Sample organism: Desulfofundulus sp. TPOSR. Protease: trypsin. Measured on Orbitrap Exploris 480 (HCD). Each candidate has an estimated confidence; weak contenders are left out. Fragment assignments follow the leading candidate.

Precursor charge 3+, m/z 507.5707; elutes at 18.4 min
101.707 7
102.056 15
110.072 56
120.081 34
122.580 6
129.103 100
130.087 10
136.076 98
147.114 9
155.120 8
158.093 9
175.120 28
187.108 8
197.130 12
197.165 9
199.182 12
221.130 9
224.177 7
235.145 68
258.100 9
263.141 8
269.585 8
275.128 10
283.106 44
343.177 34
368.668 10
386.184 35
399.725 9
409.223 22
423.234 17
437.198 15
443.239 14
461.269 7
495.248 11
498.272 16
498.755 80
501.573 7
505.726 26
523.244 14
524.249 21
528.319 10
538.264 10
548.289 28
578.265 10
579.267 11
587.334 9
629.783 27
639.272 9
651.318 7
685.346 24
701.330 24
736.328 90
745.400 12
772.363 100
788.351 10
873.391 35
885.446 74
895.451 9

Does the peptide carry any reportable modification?
No, none to report.

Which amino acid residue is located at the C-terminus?
Arginine, symbol R.

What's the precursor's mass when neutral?
Mass (neutral) 1519.690 Da, computed as (m/z − 1.00728) × 3.

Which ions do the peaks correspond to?
y1	175.12
y3	409.22
y4	524.25
y5	639.27
y6	736.33
y6²⁺	368.67
y7	873.39
y7²⁺	437.20
y8²⁺	505.73
y9²⁺	579.27
y10²⁺	629.78
b2	263.14
y1-NH3	158.09
a2	235.15
precursor-H2O³⁺	501.57
internal-HH	275.13
internal-TFH	386.18
internal-TFHH	523.24
imm(H)	110.07
imm(F)	120.08
imm(Y)	136.08

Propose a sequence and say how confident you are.
1) YVTFHHPDDFSR (confidence 99%)

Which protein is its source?
Acetoin utilization protein AcuA (SAMN02745219_02947, A0A1M6KQP6, Desulfofundulus thermosubterraneus), residues 75 to 86.